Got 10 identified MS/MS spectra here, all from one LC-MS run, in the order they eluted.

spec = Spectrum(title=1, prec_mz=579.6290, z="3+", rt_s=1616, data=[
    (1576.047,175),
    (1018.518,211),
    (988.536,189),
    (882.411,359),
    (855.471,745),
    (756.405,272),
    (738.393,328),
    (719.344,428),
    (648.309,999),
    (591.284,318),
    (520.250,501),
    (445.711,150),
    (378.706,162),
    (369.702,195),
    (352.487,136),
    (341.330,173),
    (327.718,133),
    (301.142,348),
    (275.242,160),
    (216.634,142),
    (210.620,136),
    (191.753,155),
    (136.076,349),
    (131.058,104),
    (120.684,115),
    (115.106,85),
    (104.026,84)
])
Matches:
  RPVSSAASVYAGAGGSGSR (fairly high)
Precursor error: +2.9 ppm
Bond coverage: 6 of 18
Organism: Homo sapiens
Stretches of unproven order: R1-S8, G14-R19
Annotated peaks: 520.250 [y(6)]; 591.284 [y(7)]; 648.309 [y(8)]; 719.344 [y(9)]; 882.411 [y(10)]; 756.405 [b(8)]; 378.706 [b(8)++]; 855.471 [b(9)]; 738.393 [b(8)-H2O]; 369.702 [b(8)-H2O++]; 136.076 [imm(Y)]

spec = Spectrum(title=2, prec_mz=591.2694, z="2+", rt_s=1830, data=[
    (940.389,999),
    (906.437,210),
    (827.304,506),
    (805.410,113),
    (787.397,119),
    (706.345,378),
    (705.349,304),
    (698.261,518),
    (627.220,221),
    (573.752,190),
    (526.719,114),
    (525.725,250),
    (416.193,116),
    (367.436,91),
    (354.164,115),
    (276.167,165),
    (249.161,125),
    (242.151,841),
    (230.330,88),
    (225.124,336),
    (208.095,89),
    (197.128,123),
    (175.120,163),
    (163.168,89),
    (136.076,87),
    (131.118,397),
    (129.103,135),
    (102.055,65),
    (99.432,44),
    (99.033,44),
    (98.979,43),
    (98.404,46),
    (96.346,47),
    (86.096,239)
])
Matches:
  LQLEAC[+119.0041]ETR (fairly high)
Precursor error: +2.2 ppm
Bond coverage: 6 of 8
Organism: Homo sapiens
Stretches of unproven order: L1-Q2, C6-E7
Annotated peaks: 175.120 [y(1)]; 276.167 [y(2)]; 627.220 [y(4)]; 698.261 [y(5)]; 827.304 [y(6)]; 940.389 [y(7)]; 242.151 [b(2)]; 525.725 [y(8)-H2O++]; 225.124 [b(2)-NH3]; 86.096 [imm(L/I)]; 102.055 [imm(E)]

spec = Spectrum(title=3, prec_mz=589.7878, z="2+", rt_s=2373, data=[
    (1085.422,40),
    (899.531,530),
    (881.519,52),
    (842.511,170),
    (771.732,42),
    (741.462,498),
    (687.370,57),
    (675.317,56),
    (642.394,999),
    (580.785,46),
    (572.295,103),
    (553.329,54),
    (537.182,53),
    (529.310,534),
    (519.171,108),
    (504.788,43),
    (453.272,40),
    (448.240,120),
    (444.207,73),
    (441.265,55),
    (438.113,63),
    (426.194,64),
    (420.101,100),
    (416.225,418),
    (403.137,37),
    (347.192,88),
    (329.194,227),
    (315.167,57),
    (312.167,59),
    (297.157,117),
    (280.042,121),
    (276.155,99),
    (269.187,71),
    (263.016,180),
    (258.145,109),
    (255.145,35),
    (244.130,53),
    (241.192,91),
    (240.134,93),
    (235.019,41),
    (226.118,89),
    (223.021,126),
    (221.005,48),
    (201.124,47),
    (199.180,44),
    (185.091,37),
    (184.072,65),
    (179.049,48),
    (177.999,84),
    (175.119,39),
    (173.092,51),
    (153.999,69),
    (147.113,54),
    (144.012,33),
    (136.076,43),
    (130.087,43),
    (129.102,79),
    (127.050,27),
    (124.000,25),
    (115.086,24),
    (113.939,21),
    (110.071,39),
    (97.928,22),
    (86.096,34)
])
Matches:
  GC[+119.0041]GTVLLSGPR (fairly high)
Precursor error: +2.3 ppm
Bond coverage: 8 of 10
Organism: Homo sapiens
Stretches of unproven order: G1-C2, G9-P10
Annotated peaks: 175.119 [y(1)]; 329.194 [y(3)]; 416.225 [y(4)]; 529.310 [y(5)]; 642.394 [y(6)]; 741.462 [y(7)]; 842.511 [y(8)]; 899.531 [y(9)]; 280.042 [b(2)]; 438.113 [b(4)]; 537.182 [b(5)]; 255.145 [y(2)-NH3]; 312.167 [y(3)-NH3]; 881.519 [y(9)-H2O]; 441.265 [y(9)-H2O++]; 420.101 [b(4)-H2O]; 519.171 [b(5)-H2O]; 580.785 [parent-H2O++]; 201.124 [internal TV]; 240.134 [internal GTV-H2O]; 258.145 [internal GTV]; 86.096 [imm(L/I)]

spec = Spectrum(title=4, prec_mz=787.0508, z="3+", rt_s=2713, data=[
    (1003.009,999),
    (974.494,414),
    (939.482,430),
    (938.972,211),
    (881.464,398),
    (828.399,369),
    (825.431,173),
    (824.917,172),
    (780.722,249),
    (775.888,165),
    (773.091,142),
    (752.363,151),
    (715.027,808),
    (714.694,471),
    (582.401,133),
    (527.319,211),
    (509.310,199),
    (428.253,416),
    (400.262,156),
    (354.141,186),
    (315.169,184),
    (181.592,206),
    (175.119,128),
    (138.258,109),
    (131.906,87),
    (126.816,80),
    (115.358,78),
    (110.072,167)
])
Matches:
  TDHGADIVSRPPHFPGGPNSGSR selected as M+1 (fairly high)
Bond coverage: 8 of 22
Organism: Homo sapiens
Stretches of unproven order: T1-D2, V8-F14, P15-S22
Annotated peaks: 175.119 [y(1)]; 828.399 [y(9)]; 824.917 [y(16)++]; 881.464 [y(17)++]; 938.972 [y(18)++]; 974.494 [y(19)++]; 1003.009 [y(20)++]; 714.694 [y(21)+++]; 354.141 [b(3)]; 780.722 [parent-H2O+++]; 110.072 [imm(H)]; 715.027 [y(21)+++ isotope]; 939.482 [y(18)++ isotope]

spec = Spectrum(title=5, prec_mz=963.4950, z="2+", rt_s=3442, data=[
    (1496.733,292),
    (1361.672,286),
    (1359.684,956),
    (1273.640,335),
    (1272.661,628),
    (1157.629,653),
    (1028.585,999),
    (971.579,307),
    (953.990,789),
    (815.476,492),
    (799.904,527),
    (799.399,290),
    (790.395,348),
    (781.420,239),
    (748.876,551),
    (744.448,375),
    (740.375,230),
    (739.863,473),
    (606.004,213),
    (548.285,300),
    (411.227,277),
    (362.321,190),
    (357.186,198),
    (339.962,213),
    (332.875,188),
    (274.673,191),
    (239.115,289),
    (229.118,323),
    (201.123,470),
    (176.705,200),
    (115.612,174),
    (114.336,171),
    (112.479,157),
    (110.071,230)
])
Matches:
  EVVTHSDEGGVASLGLAQR selected as M+1 (high)
Bond coverage: 9 of 18
Organism: Homo sapiens
Stretches of unproven order: E1-V2, G9-V11, S13-R19
Annotated peaks: 744.448 [y(7)]; 815.476 [y(8)]; 1028.585 [y(11)]; 1157.629 [y(12)]; 1272.661 [y(13)]; 1359.684 [y(14)]; 1496.733 [y(15)]; 748.876 [y(15)++]; 799.399 [y(16)++]; 229.118 [b(2)]; 357.186 [y(3)-NH3]; 739.863 [y(15)-H2O++]; 740.375 [y(15)-NH3++]; 790.395 [y(16)-H2O++]; 411.227 [b(4)-H2O]; 548.285 [b(5)-H2O]; 201.123 [a(2)]; 953.990 [parent-H2O++]; 239.115 [internal TH]; 110.071 [imm(H)]; 799.904 [y(16)++ isotope]

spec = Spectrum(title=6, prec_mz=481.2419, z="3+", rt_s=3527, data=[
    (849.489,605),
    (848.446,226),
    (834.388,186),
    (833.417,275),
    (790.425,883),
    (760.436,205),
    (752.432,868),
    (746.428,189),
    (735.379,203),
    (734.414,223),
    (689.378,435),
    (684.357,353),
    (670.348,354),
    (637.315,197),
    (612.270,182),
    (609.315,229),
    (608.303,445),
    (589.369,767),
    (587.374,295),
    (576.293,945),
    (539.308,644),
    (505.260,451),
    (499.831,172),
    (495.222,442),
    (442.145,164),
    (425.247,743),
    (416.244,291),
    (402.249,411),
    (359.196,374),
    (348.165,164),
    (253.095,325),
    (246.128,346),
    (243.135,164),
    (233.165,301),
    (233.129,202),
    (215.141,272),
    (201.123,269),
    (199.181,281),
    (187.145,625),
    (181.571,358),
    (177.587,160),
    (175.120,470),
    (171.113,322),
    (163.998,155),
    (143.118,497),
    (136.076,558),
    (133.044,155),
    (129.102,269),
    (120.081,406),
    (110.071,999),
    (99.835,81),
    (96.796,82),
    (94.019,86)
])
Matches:
  HDIELYMHLNR selected as M+1 (high)
Bond coverage: 7 of 10
Organism: Homo sapiens
Stretches of unproven order: H1-D2, I3-E4, L9-N10
Annotated peaks: 175.120 [y(1)]; 402.249 [y(3)]; 539.308 [y(4)]; 670.348 [y(5)]; 833.417 [y(6)]; 253.095 [b(2)]; 495.222 [b(4)]; 608.303 [b(5)]; 348.165 [b(3)-H2O]; 110.071 [imm(H)]; 136.076 [imm(Y)]

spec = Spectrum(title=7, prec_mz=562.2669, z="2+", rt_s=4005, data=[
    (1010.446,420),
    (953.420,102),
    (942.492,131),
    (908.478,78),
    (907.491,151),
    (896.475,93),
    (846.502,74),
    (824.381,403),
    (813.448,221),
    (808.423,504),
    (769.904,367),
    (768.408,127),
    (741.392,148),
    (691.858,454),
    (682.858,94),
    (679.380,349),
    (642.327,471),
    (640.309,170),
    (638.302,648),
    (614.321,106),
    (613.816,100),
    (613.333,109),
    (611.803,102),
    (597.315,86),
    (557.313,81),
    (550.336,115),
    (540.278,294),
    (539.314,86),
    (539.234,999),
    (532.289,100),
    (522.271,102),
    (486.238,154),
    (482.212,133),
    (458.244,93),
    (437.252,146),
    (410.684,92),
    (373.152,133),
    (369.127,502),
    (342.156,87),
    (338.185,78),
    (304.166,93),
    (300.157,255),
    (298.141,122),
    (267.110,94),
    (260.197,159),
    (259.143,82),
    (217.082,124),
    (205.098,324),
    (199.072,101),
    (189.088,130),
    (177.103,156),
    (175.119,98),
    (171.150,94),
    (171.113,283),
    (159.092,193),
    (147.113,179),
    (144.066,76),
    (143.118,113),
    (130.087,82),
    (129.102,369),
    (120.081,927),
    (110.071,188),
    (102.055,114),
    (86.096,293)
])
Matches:
  LGEWVGLC[+119.0041]K (fairly high)
Precursor error: -0.8 ppm
Bond coverage: 8 of 8
Organism: Homo sapiens
Stretches of unproven order: none
Annotated peaks: 147.113 [y(1)]; 369.127 [y(2)]; 482.212 [y(3)]; 539.234 [y(4)]; 638.302 [y(5)]; 824.381 [y(6)]; 953.420 [y(7)]; 1010.446 [y(8)]; 171.113 [b(2)]; 300.157 [b(3)]; 486.238 [b(4)]; 642.327 [b(6)]; 129.102 [y(1)-H2O]; 130.087 [y(1)-NH3]; 143.118 [a(2)]; 458.244 [a(4)]; 373.152 [internal GEW]; 86.096 [imm(L/I)]; 102.055 [imm(E)]; 159.092 [imm(W)]

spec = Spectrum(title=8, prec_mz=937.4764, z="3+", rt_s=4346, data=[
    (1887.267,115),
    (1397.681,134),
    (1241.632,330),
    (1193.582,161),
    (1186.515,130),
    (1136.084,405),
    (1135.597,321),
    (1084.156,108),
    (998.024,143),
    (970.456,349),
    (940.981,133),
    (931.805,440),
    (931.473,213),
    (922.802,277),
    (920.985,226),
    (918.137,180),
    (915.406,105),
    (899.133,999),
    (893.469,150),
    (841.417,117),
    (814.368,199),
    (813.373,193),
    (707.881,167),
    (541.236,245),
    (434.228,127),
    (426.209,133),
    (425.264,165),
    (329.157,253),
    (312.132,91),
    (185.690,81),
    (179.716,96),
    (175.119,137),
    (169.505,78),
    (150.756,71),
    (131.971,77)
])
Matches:
  N[+0.9840]GRPDYIIVTQRPLTDEEGTEHLR (fairly high)
Precursor error: +2.8 ppm
Bond coverage: 10 of 23
Organism: Homo sapiens
Stretches of unproven order: G2-R3, Y6-I8, V9-R12, P13-D16, E18-E21, H22-L23
Annotated peaks: 175.119 [y(1)]; 425.264 [y(3)]; 841.417 [y(7)]; 970.456 [y(8)]; 940.981 [y(16)++]; 1135.597 [y(19)++]; 1241.632 [y(21)++]; 899.133 [y(23)+++]; 329.157 [b(3)]; 426.209 [b(4)]; 541.236 [b(5)]; 707.881 [b(12)++]; 920.985 [b(16)++]; 1193.582 [b(21)++]; 312.132 [b(3)-NH3]; 931.473 [parent-H2O+++]; 931.805 [parent-NH3+++]

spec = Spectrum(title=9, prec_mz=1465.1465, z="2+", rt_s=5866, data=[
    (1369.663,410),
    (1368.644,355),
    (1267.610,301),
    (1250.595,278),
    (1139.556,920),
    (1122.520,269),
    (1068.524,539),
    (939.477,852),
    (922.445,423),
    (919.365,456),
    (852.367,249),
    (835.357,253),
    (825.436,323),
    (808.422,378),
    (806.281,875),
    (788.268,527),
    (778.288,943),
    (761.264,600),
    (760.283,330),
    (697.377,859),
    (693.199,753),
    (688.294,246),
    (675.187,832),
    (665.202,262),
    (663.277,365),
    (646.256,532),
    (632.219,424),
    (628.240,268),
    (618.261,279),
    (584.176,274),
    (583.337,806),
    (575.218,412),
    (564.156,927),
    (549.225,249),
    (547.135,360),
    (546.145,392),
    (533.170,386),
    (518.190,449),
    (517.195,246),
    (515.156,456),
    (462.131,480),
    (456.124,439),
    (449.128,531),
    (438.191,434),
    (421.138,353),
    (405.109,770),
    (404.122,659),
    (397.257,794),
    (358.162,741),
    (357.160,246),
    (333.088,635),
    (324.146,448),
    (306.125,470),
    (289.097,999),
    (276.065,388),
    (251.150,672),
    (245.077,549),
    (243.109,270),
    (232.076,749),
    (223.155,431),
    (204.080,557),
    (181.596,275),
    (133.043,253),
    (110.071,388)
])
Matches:
  C[+57.0215]AGC[+57.0215]DELIFSNEYTQAENQNWHLK selected as M+2 (high)
Bond coverage: 15 of 23
Organism: Homo sapiens
Stretches of unproven order: C1-A2, F9-T14, H22-K24
Annotated peaks: 397.257 [y(3)]; 583.337 [y(4)]; 697.377 [y(5)]; 825.436 [y(6)]; 939.477 [y(7)]; 1068.524 [y(8)]; 1139.556 [y(9)]; 1267.610 [y(10)]; 232.076 [b(2)]; 289.097 [b(3)]; 449.128 [b(4)]; 564.156 [b(5)]; 693.199 [b(6)]; 806.281 [b(7)]; 919.365 [b(8)]; 922.445 [y(7)-NH3]; 1250.595 [y(10)-NH3]; 546.145 [b(5)-H2O]; 675.187 [b(6)-H2O]; 788.268 [b(7)-H2O]; 133.043 [a(1)]; 204.080 [a(2)]; 665.202 [a(6)]; 778.288 [a(7)]; 223.155 [internal HL-CO]; 243.109 [internal NQ]; 245.077 [internal DE]; 251.150 [internal HL]; 276.065 [internal C[+57.0215]D]; 324.146 [internal WH]; 333.088 [internal GC[+57.0215]D]; 358.162 [internal DEL]; 404.122 [internal AGC[+57.0215]D]; 405.109 [internal C[+57.0215]DE]; 438.191 [internal NWH]; 462.131 [internal GC[+57.0215]DE]; 518.190 [internal C[+57.0215]DEL]; 110.071 [imm(H)]

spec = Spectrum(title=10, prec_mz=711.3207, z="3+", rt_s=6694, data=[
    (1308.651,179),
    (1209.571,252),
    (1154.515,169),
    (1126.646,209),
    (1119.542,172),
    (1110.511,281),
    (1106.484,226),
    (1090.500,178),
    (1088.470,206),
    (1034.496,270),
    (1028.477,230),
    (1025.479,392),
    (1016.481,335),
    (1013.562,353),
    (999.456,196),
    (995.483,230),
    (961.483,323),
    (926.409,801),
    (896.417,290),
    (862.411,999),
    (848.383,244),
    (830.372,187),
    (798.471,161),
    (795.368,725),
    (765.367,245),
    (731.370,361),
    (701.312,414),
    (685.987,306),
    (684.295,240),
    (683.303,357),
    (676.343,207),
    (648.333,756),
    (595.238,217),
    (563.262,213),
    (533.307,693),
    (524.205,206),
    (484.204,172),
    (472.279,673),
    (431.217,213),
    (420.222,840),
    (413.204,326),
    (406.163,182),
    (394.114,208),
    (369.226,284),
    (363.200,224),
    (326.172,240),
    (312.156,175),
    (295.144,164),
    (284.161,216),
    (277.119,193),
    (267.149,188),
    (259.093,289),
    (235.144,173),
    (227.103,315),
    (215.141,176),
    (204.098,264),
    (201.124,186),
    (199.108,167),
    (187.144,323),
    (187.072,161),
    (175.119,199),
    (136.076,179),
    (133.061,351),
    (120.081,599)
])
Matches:
  QAEETAAFEEVMM[+15.9949]DIGSTR selected as M+1 (high)
Bond coverage: 11 of 18
Organism: Homo sapiens
Stretches of unproven order: Q1-A7, S17-T18
Annotated peaks: 175.119 [y(1)]; 363.200 [y(3)]; 420.222 [y(4)]; 533.307 [y(5)]; 648.333 [y(6)]; 795.368 [y(7)]; 926.409 [y(8)]; 1025.479 [y(9)]; 1154.515 [y(10)]; 701.312 [b(7)]; 848.383 [b(8)]; 731.370 [y(7)-CH4SO]; 862.411 [y(8)-CH4SO]; 961.483 [y(9)-CH4SO]; 683.303 [b(7)-H2O]; 830.372 [b(8)-H2O]; 394.114 [internal MM[+15.9949]D]; 406.163 [internal FEE]; 120.081 [imm(F)]

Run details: The origin of the sample is Homo sapiens. The study sought interaction partners and phosphorylation sites of CRTC2 after DNA damage. CRTC2 pull-down with Dynabeads from irradiated cells; reduction, alkylation, overnight trypsin digestion; EASY-nLC 1200 C18 nano-LC, 130 min gradient; Orbitrap Eclipse, data-dependent acquisition, MS1 60,000 and MS2 15,000 resolution. Sample details: strain: HCCLM3; material: cells; treatment: ionizing irradiation; extract: CRTC2 pull-down, tryptic digest. Protein digestion was performed with trypsin. Measured on Orbitrap Eclipse (HCD).